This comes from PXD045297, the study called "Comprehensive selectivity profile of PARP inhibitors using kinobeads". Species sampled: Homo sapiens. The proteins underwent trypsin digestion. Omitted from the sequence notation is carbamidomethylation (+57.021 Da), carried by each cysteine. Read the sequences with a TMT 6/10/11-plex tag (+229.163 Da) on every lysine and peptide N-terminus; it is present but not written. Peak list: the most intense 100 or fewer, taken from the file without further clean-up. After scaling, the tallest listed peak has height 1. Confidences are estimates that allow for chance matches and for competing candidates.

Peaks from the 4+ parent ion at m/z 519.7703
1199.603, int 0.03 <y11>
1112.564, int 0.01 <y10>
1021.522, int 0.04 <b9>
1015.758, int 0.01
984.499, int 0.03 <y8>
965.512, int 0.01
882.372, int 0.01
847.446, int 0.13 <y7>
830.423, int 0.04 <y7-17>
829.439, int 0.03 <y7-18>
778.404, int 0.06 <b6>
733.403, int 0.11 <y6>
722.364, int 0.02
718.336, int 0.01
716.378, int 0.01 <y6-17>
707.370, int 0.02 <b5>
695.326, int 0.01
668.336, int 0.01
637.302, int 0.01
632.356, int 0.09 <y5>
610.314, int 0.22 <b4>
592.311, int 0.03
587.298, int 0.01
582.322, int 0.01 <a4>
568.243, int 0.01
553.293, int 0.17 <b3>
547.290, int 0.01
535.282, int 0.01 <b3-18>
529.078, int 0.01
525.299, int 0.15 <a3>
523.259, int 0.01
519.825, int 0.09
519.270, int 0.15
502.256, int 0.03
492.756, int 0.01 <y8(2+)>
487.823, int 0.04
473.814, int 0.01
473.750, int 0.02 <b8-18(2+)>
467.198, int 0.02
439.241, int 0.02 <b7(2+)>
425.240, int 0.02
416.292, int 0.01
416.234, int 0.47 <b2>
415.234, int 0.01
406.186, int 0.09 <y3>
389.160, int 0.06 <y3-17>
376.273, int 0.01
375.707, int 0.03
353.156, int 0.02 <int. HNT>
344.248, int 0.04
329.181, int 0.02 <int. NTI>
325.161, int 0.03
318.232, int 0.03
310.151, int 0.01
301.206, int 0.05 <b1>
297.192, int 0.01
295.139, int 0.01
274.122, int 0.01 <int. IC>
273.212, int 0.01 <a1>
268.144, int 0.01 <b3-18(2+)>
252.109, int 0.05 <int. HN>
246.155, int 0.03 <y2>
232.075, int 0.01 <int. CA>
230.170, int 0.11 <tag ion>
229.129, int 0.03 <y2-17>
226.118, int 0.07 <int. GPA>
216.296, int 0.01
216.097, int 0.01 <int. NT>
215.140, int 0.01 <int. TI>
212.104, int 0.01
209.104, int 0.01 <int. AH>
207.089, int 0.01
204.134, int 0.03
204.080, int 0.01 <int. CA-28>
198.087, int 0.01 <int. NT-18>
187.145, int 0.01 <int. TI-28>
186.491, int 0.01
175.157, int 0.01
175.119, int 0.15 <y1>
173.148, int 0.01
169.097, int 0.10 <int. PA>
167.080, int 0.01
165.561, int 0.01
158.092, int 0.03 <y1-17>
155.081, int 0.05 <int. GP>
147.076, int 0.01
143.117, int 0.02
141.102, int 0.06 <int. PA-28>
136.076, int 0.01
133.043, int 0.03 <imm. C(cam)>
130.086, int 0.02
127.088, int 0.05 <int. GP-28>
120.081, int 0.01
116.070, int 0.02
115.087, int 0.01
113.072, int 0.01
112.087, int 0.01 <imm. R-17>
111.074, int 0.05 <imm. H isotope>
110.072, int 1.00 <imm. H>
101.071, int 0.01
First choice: ADHGPAVSGAHNTIICAR
Confidence: secure
Other contenders: none
Modifications: only the fixed ones
Molecular formula: C84[13C]4H143N28[15N]O27S
Matched intensity: 81%
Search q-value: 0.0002
Measured neutral mass: 2075.052 Da
Cleavage: one end was not made by the enzyme